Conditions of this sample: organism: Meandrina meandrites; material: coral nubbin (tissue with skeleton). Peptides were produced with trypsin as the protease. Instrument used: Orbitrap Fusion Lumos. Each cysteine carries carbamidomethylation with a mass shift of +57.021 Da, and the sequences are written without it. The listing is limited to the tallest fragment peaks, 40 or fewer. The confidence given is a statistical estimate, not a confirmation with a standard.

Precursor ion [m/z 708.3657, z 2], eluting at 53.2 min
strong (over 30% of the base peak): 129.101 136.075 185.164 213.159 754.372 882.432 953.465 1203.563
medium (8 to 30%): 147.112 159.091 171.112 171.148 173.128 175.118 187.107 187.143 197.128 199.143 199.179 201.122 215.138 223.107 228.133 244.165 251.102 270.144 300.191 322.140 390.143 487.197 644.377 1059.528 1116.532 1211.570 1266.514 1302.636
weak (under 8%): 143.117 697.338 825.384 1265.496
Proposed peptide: IVSYAQGFMLMR
Confidence: 99%
Next best: none
Calculated mass: 1414.7101 Da; Bonds covered: 7 of 11; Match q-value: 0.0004
Labelled peaks:
- y1, 175.118
- y6, 754.372
- y7, 882.432
- y8, 953.465
- y9, 1116.532
- y10, 1203.563
- y11, 1302.636
- b2, 213.159
- b3, 300.191
- a2, 185.164
- internal VS, 187.107
- internal SY-CO, 223.107
- internal SY, 251.102
- internal SYA, 322.140
- imm(Y), 136.075